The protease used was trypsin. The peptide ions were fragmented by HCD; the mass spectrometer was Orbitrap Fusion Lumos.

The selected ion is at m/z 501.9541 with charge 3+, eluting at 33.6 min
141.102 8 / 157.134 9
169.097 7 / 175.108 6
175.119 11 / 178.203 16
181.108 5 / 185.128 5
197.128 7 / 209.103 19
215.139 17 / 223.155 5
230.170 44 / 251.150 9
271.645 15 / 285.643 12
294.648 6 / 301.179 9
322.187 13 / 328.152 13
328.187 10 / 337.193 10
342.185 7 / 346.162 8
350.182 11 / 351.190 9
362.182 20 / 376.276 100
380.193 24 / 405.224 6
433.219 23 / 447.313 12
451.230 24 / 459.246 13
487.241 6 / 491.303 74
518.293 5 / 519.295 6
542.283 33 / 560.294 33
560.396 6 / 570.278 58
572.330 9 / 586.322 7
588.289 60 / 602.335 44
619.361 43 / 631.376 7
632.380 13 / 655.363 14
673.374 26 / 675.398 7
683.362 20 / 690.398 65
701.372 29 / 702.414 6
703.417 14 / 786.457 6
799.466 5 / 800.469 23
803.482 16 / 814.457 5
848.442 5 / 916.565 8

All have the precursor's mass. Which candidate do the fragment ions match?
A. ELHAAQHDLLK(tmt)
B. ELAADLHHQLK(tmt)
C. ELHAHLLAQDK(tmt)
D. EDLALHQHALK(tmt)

C, i.e. ELHAHLLAQDK(tmt).

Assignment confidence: 0.99
Ions assigned:
- y1, 376.28
- y2, 491.30
- y3, 619.36
- y4, 690.40
- y5, 803.48
- y6, 916.57
- b3, 380.19
- b4, 451.23
- b5, 588.29
- b5++, 294.65
- b6, 701.37
- b6++, 351.19
- b7, 814.46
- y3-NH3, 602.34
- y3-H2O++, 301.18
- y4-NH3, 673.37
- y4-NH3++, 337.19
- y5-NH3, 786.46
- b3-H2O, 362.18
- b4-H2O, 433.22
- b5-H2O, 570.28
- b5-H2O++, 285.64
- b6-H2O, 683.36
- b6-H2O++, 342.19
- a2, 215.14
- a5, 560.29
- LA-CO internal, 157.13
- HA-CO internal, 181.11
- LA internal, 185.13
- HA internal, 209.10
- LH-CO internal, 223.16
- LH internal, 251.15
- LHA internal, 322.19
- HAH internal, 346.16
- LHAH internal, 459.25
- whole tag, 230.17